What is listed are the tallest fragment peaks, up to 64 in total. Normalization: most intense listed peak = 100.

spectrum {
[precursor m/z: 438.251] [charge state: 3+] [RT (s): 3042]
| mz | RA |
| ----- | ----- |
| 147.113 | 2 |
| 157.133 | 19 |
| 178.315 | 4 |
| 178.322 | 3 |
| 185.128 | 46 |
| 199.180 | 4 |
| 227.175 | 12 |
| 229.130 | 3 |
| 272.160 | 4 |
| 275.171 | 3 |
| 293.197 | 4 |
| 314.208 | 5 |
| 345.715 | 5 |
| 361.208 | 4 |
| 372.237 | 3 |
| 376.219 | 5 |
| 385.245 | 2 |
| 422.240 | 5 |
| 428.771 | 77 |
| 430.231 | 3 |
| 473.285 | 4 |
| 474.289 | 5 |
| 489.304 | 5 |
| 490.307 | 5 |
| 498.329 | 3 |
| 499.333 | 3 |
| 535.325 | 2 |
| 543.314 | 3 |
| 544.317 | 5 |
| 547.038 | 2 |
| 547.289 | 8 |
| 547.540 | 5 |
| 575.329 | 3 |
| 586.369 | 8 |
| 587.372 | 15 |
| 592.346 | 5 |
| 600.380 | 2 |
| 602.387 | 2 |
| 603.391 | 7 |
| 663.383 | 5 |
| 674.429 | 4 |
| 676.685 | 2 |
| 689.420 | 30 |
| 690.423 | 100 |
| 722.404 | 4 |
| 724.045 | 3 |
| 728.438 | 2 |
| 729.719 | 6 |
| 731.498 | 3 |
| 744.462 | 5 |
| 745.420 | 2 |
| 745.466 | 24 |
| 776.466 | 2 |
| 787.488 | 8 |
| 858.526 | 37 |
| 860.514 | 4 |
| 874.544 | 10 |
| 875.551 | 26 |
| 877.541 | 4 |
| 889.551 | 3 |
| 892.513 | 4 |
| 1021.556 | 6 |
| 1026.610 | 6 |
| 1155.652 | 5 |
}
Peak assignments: z6 (722.404); z8 (892.513); z9 (1021.556); c2 (293.197); c3 (422.240); c4 (535.325); c5 (592.346); c6 (663.383); c7 (776.466); c8 (889.551); c9 (1026.610); c10 (1155.652)
Shortlist: {"FKELGALLHER": "90%"}
Molecular formula: C60H97N17O16
Explained intensity: 8%
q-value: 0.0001
Precursor neutral mass: 1311.731 Da
Another precursor seems to contribute: ALSLLTGAK, 2+, precursor 437.27. Ions: y1 (147.113); b2 (185.128); b3 (272.160); y3 (275.171); y4 (376.219); b4 (385.245); y5 (489.304); b5 (498.329); y6 (602.387); y7 (689.420)

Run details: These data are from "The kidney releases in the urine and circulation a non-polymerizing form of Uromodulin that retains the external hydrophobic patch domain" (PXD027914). Proteolysis was carried out with trypsin. How were the ions fragmented? By EThcD.